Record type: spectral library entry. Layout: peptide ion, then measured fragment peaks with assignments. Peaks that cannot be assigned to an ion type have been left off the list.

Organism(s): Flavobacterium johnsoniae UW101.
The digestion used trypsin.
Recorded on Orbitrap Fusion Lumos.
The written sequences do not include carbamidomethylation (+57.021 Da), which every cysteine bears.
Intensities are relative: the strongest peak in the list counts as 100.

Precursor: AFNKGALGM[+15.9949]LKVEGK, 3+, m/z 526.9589
[147.112, 29] (y1);
[191.117, 100] (a2);
[204.134, 94] (y2);
[219.111, 27] (b2);
[432.245, 29] (y4);
[505.627, 31] (precursor-CH4SO+++);
[559.815, 37] (y11++);
[877.482, 29] (y8)
Estimated confidence: firm

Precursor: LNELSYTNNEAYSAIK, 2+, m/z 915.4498
[147.112, 23] (y1);
[211.107, 18] (b2-NH3);
[216.098, 17] (internal TN);
[226.083, 17] (internal NE-H2O);
[228.134, 85] (b2);
[244.093, 33] (internal NE);
[340.151, 27] (b3-NH3);
[357.177, 100] (b3);
[418.266, 34] (y4);
[581.329, 33] (y5);
[652.366, 32] (y6);
[895.453, 17] (y8);
[1009.501, 38] (y9);
[1110.543, 88] (y10);
[1273.604, 58] (y11);
[1360.642, 88] (y12)
Estimated confidence: firm

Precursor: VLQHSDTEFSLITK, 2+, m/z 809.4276
[147.113, 30] (y1);
[185.165, 35] (a2);
[213.160, 21] (b2);
[215.139, 9] (internal IT);
[225.099, 7] (internal HS);
[230.150, 21] (y2-H2O);
[242.150, 15] (internal LQ);
[248.161, 100] (y2);
[266.125, 7] (internal QH);
[340.127, 8] (internal HSD);
[341.219, 11] (b3);
[361.245, 30] (y3);
[415.256, 6] (internal SLIT);
[450.283, 20] (a4);
[474.329, 10] (y4);
[478.277, 15] (b4);
[561.360, 21] (y5);
[563.763, 19] (b10-H2O++);
[565.309, 13] (b5);
[630.316, 20] (y11-H2O++);
[639.324, 38] (y11++);
[680.335, 18] (b6);
[694.347, 25] (y12-H2O++);
[694.844, 37] (y12-NH3++);
[708.428, 17] (y6);
[759.896, 21] (y13++);
[781.385, 7] (b7);
[800.421, 9] (precursor-H2O++);
[910.427, 26] (b8);
[938.522, 19] (y8);
[1053.548, 32] (y9);
[1057.495, 27] (b9);
[1122.568, 9] (y10-H2O);
[1126.517, 60] (b10-H2O);
[1140.577, 90] (y10);
[1144.528, 32] (b10);
[1229.612, 13] (a11);
[1239.600, 40] (b11-H2O);
[1257.612, 25] (b11);
[1277.638, 64] (y11);
[1387.674, 7] (y12-H2O);
[1388.674, 12] (y12-NH3);
[1405.708, 6] (y12)
Estimated confidence: firm

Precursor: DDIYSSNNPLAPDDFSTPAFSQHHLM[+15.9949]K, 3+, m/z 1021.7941
[203.066, 8] (a2);
[231.061, 37] (b2);
[282.181, 47] (internal PLA);
[294.147, 16] (y2);
[316.150, 13] (a3);
[328.113, 62] (internal PDD);
[344.145, 71] (b3);
[396.223, 10] (internal NPLA);
[399.150, 10] (internal APDD);
[403.156, 12] (internal SSNN);
[407.232, 10] (y3);
[475.181, 25] (internal PDDF);
[479.213, 8] (a4);
[480.292, 11] (y4-CH4SO);
[507.207, 14] (b4);
[544.291, 23] (y4);
[594.239, 10] (b5);
[597.296, 8] (y10-H2O++);
[606.302, 8] (y10++);
[609.283, 10] (internal PLAPDD);
[617.349, 13] (y5-CH4SO);
[663.262, 15] (b6-H2O);
[668.312, 16] (internal PAFSQH);
[681.352, 18] (y5);
[832.440, 14] (y7-CH4SO);
[892.329, 11] (b8-NH3);
[896.437, 31] (y7);
[905.429, 26] (y16-CH4SO++);
[909.358, 8] (b8);
[937.428, 33] (y16++);
[940.949, 15] (y17-CH4SO++);
[972.953, 9] (y17++);
[979.511, 9] (y8-CH4SO);
[980.506, 10] (y8-CH4SO isotope);
[1043.506, 10] (y8);
[1078.018, 13] (y19++);
[1147.599, 77] (y10-CH4SO);
[1211.596, 100] (y10);
[1248.648, 14] (y11-CH4SO);
[1312.650, 17] (y11);
[1335.676, 20] (y12-CH4SO);
[1399.681, 13] (y12);
[1809.846, 23] (y16-CH4SO);
[1873.854, 13] (y16);
[1874.855, 19] (y16 isotope)
Estimated confidence: firm